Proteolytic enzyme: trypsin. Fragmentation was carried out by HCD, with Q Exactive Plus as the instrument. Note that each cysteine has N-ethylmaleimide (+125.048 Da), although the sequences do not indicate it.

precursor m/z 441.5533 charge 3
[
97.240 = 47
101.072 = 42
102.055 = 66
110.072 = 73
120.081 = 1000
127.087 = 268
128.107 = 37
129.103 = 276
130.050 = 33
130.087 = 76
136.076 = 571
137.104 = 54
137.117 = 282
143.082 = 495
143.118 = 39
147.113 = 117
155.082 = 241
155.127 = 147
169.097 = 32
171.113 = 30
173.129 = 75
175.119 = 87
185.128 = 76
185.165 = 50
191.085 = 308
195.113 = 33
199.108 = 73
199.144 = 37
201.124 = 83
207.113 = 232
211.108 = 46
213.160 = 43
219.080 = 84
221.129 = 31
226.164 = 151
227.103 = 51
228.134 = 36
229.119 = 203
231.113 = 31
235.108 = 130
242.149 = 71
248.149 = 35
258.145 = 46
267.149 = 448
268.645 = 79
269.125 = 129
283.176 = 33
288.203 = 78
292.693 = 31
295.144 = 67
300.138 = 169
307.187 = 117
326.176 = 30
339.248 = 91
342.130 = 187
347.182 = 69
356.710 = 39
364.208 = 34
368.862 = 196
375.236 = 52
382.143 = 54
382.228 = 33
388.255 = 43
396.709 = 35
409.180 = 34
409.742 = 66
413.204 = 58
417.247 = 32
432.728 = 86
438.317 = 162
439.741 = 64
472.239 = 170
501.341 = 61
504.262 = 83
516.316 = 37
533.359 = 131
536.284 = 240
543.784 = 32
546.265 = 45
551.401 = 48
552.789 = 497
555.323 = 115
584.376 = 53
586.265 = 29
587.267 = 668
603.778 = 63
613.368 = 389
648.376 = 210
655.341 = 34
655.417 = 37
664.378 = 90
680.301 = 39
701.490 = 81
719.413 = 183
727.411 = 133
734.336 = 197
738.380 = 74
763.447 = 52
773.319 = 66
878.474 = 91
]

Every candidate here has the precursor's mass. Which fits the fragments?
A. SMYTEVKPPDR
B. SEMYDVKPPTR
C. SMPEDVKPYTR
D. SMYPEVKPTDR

Which one? C, SMPEDVKPYTR. Compare the matched b and y ions: 4 for A, 1 for B, 11 for C and 4 for D.

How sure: very high
Peak identities:
y1 175.119
y4 536.284
y4++ 268.645
y5 664.378
y6 763.447
y6++ 382.228
y7 878.474
y7++ 439.741
y8++ 504.262
y9++ 552.789
y9+++ 368.862
b2 219.080
y9-H2O++ 543.784
a2 191.085
imm. E 102.055
imm. Y 136.076